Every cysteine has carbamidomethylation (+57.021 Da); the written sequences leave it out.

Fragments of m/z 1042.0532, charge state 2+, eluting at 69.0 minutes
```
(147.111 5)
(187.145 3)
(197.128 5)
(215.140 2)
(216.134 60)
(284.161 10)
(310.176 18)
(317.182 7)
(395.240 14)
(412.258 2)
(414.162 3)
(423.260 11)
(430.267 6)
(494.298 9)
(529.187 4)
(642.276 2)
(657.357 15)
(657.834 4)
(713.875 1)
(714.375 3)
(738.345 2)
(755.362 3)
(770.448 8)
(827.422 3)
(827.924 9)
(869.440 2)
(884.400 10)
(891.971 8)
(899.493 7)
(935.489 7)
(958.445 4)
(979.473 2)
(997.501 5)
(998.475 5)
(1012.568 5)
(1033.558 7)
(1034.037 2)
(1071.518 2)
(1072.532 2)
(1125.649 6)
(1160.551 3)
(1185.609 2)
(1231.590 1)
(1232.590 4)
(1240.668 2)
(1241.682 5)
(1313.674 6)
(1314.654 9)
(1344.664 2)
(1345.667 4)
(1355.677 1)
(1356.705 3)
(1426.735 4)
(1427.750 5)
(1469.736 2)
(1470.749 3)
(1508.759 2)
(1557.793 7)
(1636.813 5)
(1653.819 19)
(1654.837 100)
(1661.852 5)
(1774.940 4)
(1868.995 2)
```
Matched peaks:
| m/z | ion |
|---|---|
| 147.111 | y1 |
| 310.176 | y2 |
| 423.260 | y3 |
| 494.298 | y4 |
| 657.357 | y5 |
| 770.448 | y6 |
| 899.493 | y7 |
| 1012.568 | y8 |
| 1125.649 | y9 |
| 1240.668 | y10 |
| 1469.736 | y12 |
| 1653.819 | y14 |
| 827.422 | y14(2+) |
| 1868.995 | y16 |
| 215.140 | b2 |
| 430.267 | b4 |
| 958.445 | b9 |
| 1071.518 | b10 |
| 1313.674 | b12 |
| 1426.735 | b13 |
| 713.875 | b13(2+) |
| 1636.813 | y14-NH3 |
| 197.128 | b2-H2O |
| 284.161 | b3-H2O |
| 412.258 | b4-H2O |
| 187.145 | a2 |
| 1033.558 | parent-NH3(2+) |
| 317.182 | int(TSK) |
| 414.162 | int(PSND) |
| 529.187 | int(PSNDD) |
| 642.276 | int(PSNDDL) |
| 1427.750 | b13+i |
| 1470.749 | y12+i |
Putative peptide: LTSKPSNDDLLEIYALYK
ID confidence: high, 99%
PTMs: none | Precursor error: +1.6 ppm | From protein: ACB domain-containing protein (SMACR_01001, A0A8S8ZKQ8) | Protein positions: 15-32 | Residues the ladder does not order: L1-T2, S3-K4, P5-S6, N7-D8

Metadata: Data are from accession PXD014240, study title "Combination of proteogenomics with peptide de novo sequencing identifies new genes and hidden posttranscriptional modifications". Species: Sordaria macrospora. Recorded for this sample: strain: R19027 (wild type); genotype: wild type; genome: PRJNA391581; material: mycelium; time: 7 days; medium: BMM liquid medium; method: trypsin digestion, pH 8. The protein sample was treated with trypsin for digestion.